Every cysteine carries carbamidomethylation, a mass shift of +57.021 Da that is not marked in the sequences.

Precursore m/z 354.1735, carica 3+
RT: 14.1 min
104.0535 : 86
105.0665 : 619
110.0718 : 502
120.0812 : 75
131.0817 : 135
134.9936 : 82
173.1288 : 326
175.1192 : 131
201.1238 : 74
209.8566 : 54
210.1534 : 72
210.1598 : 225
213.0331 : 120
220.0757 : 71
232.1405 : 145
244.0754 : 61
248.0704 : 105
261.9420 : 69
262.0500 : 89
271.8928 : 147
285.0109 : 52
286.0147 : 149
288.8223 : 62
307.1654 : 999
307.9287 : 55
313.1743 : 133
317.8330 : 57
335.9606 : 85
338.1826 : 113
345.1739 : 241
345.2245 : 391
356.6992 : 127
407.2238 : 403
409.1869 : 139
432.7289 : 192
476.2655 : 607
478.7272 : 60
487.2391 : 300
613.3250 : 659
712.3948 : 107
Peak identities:
- 104.0535: imm(M)
- 110.0718: imm(H)
- 173.1288: TV-CO internal
- 175.1192: y1+
- 201.1238: TV internal
- 220.0757: a2+
- 232.1405: y2+
- 248.0704: b2+
- 307.1654: y5++
- 338.1826: TVH internal
- 345.2245: y3+
- 356.6992: y6++
- 407.2238: y7++
- 476.2655: y4+
- 478.7272: y8-NH3++
- 487.2391: y8++
- 613.3250: y5+
- 712.3948: y6+
Shortlist:
1) SCTVHMLGR, confident, 99%
Elemental formula: C42H73N15O13S2 | Precursor mass error: +3.1 ppm | Intensity explained: 64% | Bonds covered: 8 of 8 | Source protein: Zinc finger protein 304 (ZNF304, Q9HCX3) | Residues: 157-165 | Observed mass: 1059.499 Da | Order taken from the database: none

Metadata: The sample was taken from Homo sapiens. Sample conditions: strain: U2OS; material: cells; method: Q Exactive HF; fraction: F5. The sample was digested using trypsin. The fragmentation method was HCD.